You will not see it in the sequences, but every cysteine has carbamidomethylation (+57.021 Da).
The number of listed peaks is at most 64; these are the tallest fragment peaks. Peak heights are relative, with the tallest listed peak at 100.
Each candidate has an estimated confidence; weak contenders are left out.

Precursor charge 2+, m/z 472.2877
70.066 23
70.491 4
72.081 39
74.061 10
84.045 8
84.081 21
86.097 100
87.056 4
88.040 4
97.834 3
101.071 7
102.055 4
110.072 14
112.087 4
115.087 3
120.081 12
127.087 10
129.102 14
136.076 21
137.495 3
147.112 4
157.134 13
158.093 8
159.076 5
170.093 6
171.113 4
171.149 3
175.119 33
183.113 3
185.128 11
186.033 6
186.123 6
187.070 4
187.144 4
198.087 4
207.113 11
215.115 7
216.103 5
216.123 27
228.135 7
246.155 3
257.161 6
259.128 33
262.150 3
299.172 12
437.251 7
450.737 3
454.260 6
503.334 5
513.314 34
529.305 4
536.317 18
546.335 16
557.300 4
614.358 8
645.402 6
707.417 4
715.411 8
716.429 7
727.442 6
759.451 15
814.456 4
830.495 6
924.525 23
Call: LANVLK[+43.0058]SR
Confidence: 90%
Share of listed intensity explained: 38%; Protein match: Acetyl-coenzyme A synthetase 2 (acsA2, Q9HV66); Location: 119-126; Organism: Pseudomonas aeruginosa; Observed mass: 942.561 Da
Marked peaks: 86.097 is imm(L/I) | 72.081 is imm(V) | 175.119 is y_1 | 546.335 is y_4 | 759.451 is y_6 | 157.134 is a_2 | 299.172 is b_3 | 185.128 is b_2 | 158.093 is y_1-NH3 | 830.495 is y_7 | 645.402 is y_5 | 529.305 is y_4-NH3 | 112.087 is imm(R-NH3) | 87.056 is imm(N) | 262.150 is y_2

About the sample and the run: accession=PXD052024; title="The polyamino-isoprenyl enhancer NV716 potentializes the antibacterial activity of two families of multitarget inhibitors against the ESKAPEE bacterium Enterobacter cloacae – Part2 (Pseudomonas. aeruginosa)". The sample under study is from Pseudomonas aeruginosa BWHPSA046. Experimental condition: strain: PAO1; material: total cell lysate; extract: streptavidin enrichment of desthiobiotin-clicked proteins. Protease used: trypsin. These spectra were measured on Q Exactive Plus. Fragments with a clear isotope pattern were recalculated as singly charged ions.